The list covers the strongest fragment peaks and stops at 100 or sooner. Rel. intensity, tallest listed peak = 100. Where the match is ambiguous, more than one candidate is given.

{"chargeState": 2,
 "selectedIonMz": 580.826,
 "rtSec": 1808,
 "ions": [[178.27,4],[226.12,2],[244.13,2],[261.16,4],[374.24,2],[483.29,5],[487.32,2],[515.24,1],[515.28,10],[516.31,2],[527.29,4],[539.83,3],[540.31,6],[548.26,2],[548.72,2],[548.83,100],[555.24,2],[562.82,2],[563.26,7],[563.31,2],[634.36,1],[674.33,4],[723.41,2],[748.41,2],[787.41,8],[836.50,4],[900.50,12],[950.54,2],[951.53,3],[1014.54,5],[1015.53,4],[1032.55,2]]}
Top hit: RQLEM[Oxidation]ILNK
Conf.: confident
PTMs: oxidation on M5; Monoisotopic mass: 1159.6383 Da; Bonds covered: 5 of 8; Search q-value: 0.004
Annotated peaks:
  244.13 y(2)-NH3+
  261.16 y(2)+
  374.24 y(3)+
  487.32 y(4)+
  527.29 b(4)+
  548.83 precursor-CH4SO++
  634.36 y(5)+
  674.33 b(5)+
  723.41 b(6)-CH4SO+
  787.41 b(6)+
  836.50 b(7)-CH4SO+
  900.50 b(7)+
  950.54 b(8)-CH4SO+
  1014.54 b(8)+

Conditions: The specimen is from Homo sapiens. Sample conditions: extract: HLA ligand immunoaffinity purification; method: Orbitrap Fusion Lumos DDA. Undigested sample; no protease applied. The technique used to fragment the peptides was CID.